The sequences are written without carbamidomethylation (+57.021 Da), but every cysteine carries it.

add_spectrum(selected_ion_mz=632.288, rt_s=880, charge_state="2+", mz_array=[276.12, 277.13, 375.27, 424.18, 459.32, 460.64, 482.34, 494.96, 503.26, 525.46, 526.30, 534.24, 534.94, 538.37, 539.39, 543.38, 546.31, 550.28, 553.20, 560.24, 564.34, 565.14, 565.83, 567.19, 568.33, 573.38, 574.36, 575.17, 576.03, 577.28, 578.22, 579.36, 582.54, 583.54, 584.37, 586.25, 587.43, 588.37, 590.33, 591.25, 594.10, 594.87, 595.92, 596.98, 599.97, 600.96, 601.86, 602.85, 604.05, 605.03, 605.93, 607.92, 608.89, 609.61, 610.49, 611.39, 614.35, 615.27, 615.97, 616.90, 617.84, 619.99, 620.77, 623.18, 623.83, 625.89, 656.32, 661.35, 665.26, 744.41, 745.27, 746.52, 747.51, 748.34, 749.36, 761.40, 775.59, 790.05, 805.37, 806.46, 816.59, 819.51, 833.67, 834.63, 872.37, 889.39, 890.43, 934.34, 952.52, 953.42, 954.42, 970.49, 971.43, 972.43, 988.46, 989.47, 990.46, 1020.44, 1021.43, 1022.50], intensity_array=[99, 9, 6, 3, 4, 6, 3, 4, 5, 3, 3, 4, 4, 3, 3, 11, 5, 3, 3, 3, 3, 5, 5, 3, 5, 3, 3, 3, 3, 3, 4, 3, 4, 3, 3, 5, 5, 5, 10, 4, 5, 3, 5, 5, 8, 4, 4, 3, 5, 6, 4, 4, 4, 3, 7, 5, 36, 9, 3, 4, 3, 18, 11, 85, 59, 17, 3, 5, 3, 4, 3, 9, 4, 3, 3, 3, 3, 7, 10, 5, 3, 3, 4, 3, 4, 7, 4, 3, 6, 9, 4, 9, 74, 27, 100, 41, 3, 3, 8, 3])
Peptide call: QNSEGSASKVPC
Match confidence: 0.99
Modified residues: only the fixed ones
Monoisotopic mass: 1262.5561 Da
Bonds covered: 8 of 11
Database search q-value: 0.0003
Precursor neutral mass: 1262.561 Da
Cleavage: one end was not made by the enzyme
Assignments: 276.12 (y2), 503.26 (y4), 543.38 (b11^2), 586.25 (b6-17), 590.33 (y5), 591.25 (y5+i), 623.18 (p-18^2), 656.32 (b7-18), 661.35 (y6), 805.37 (y8), 806.46 (y8+i), 872.37 (b9-17), 889.39 (b9), 890.43 (b9+i), 970.49 (b10-18), 971.43 (b10-17), 972.43 (b10-17+i), 988.46 (b10), 989.47 (b10+i), 1021.43 (y10), 1022.50 (y10+i)

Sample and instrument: Experimental condition: run type: standard; material: synthetic tryptic peptide pool. Acquisition details: instrument Orbitrap Fusion ETD, fragmentation CID. MS2 resolution: low (0.5 m/z tolerance). The peptides are synthetic standards.